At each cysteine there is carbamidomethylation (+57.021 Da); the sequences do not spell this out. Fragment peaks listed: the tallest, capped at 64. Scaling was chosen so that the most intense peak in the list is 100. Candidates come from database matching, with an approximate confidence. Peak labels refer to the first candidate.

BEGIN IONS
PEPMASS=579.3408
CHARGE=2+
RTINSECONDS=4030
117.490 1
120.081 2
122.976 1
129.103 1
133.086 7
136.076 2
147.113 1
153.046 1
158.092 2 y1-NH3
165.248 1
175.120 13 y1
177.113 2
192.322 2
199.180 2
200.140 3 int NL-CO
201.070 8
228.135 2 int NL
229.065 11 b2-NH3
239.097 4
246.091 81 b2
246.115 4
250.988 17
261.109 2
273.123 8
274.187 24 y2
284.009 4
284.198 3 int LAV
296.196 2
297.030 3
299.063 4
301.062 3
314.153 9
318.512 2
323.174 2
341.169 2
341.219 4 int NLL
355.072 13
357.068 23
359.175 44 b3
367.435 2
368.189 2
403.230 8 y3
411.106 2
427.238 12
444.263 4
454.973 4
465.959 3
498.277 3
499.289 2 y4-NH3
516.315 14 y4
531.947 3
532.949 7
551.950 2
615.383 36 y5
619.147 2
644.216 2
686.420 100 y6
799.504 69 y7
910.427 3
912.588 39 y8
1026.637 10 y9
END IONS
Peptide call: MNLLAVLEVR
Chance of being right: 99%
Modified residues: none; Molecular formula: C51H92N14O14S; Backbone bonds with an ion: 9 of 9

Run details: Sample origin: Homo sapiens. Ion dissociation was performed by HCD.